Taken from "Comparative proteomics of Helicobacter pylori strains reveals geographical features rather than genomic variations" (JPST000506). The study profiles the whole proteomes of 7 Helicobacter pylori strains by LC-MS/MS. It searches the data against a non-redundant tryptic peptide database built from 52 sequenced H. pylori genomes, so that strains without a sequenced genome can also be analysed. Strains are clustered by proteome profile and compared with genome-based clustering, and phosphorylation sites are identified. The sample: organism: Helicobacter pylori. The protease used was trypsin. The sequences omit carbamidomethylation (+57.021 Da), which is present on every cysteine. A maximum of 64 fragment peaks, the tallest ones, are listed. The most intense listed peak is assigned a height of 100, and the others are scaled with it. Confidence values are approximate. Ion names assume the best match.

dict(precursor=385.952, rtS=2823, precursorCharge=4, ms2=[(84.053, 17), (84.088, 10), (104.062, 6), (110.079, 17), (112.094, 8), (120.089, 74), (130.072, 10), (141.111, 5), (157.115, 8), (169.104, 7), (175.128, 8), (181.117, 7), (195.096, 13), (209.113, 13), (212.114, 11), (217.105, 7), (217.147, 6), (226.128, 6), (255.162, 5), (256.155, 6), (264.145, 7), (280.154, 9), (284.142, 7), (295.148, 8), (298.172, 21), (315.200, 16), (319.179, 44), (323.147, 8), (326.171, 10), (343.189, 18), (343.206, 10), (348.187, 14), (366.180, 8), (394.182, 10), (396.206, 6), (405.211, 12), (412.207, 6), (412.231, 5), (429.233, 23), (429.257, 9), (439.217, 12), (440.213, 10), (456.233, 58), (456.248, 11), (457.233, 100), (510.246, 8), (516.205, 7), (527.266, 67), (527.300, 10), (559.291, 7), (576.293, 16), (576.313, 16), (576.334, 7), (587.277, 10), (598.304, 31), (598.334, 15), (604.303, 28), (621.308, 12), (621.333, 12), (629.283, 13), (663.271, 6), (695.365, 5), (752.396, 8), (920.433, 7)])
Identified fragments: 457.233 (b3) | 527.266 (y5) | 456.233 (y4) | 598.304 (y6) | 604.303 (b4) | 429.233 (a3) | 343.189 (b2) | 348.187 (y7(2+)) | 439.217 (b3-18) | 405.211 (y9(2+)) | 587.277 (b4-17) | 510.246 (y5-17) | 920.433 (y10-17) | 396.206 (y9-18(2+)) | 695.365 (y7)
Leading candidate: RWNFQGGPAAHGSR (very high)
PTMs: none
Theoretical neutral mass: 1539.7443 Da
Share of listed intensity explained: 41%
Backbone bonds with an ion: 8 of 13
Source protein: Large ribosomal subunit protein uL3 (rplC, P56031)
Organism: Helicobacter pylori